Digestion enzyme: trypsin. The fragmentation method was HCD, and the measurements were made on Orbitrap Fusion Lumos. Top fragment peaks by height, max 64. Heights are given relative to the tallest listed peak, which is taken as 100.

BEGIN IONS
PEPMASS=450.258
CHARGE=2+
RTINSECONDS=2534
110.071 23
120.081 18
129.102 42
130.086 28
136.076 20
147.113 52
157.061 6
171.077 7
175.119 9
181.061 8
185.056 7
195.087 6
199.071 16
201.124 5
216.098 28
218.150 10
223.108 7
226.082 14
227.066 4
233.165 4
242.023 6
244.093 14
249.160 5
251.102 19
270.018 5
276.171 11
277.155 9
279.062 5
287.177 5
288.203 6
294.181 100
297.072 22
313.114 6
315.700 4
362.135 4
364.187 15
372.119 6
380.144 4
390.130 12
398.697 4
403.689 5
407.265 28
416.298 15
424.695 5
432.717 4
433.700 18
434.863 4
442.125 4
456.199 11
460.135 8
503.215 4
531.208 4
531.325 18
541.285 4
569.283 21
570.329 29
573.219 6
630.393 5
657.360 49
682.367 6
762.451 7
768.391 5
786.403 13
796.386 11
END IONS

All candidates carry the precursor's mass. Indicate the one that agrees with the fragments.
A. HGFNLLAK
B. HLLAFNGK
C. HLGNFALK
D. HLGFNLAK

A. The matched b and y ions number 7 for A, 2 for B, 3 for C and 5 for D.

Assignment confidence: high
Ion assignments: 110.071 [imm H], 120.081 [imm F], 129.102 [y_1-H2O], 130.086 [y_1-NH3], 147.113 [y_1], 195.087 [b_2], 201.124 [y_2-NH3], 218.150 [y_2], 456.199 [b_4], 541.285 [a_5], 569.283 [b_5], 682.367 [b_6], 762.451 [y_7]